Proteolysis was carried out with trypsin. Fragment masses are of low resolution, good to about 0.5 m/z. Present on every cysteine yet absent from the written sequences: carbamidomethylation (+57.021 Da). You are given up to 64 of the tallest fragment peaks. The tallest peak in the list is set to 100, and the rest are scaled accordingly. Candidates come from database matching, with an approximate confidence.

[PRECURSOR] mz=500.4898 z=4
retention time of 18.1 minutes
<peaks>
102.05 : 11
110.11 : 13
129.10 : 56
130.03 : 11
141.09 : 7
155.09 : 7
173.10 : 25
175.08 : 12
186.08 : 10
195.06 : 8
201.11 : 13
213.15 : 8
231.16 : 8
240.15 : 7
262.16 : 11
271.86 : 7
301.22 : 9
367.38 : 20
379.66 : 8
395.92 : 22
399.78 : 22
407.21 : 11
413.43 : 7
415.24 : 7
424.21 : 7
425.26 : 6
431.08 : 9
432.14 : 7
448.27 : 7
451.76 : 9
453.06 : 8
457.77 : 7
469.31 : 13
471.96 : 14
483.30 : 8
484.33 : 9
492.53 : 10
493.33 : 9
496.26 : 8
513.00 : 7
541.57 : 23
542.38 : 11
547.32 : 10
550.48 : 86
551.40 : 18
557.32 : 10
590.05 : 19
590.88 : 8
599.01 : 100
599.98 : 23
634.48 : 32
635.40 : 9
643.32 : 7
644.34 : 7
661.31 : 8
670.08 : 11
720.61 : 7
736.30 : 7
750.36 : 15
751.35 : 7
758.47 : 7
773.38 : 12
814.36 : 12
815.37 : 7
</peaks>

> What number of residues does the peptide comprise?
The peptide is 18 residues long.

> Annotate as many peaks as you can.
a2 at 173.10 | y1 at 175.08 | b2 at 201.11 | y2 at 262.16 | y6^2 at 395.92 | y10^3 at 399.78 | b4 at 431.08 | y4 at 547.32 | y9^2 at 550.48 | y10^2 at 599.01 | y11^2 at 634.48 | b6 at 661.31 | y12^2 at 670.08 | y13^2 at 720.61 | y6-NH3 at 773.38

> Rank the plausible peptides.
AEETETAAPPPDKDRESR (0.99)